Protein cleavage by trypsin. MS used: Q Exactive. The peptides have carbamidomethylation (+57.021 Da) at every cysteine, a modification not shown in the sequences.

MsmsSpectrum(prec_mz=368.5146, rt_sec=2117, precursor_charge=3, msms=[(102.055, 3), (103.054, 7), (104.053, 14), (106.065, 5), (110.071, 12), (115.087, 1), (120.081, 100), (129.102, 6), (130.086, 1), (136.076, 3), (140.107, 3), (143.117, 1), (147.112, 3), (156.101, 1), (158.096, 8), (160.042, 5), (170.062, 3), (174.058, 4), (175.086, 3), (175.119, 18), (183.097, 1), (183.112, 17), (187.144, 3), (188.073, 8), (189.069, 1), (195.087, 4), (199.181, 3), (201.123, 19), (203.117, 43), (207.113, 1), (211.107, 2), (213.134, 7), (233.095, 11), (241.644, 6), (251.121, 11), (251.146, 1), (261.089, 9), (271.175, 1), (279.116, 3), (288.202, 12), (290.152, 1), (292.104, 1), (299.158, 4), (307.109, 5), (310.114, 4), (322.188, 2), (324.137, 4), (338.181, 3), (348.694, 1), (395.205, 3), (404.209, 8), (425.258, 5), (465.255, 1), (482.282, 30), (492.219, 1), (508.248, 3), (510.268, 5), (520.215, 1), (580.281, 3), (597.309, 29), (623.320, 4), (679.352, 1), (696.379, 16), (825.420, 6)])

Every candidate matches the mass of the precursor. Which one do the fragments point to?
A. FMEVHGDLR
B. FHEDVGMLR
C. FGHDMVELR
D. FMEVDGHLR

D; FMEVDGHLR. Matching b and y ions: 8 for A, 2 for B, 2 for C and 12 for D.

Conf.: confident, 99%
Ion assignments: immonium E = 102.055; immonium M = 104.053; immonium H = 110.071; immonium F = 120.081; y1 = 175.119; GH internal = 195.087; y3^2 = 213.134; ME-CO internal = 233.095; y4^2 = 241.644; a2 = 251.121; ME internal = 261.089; y2-NH3 = 271.175; b2 = 279.116; y2 = 288.202; y5-H2O^2 = 290.152; y5^2 = 299.158; DGH internal = 310.114; y6^2 = 348.694; y7-H2O^2 = 404.209; y3 = 425.258; y4-NH3 = 465.255; y4 = 482.282; y5-NH3 = 580.281; y5 = 597.309; y6-NH3 = 679.352; y6 = 696.379; y7 = 825.420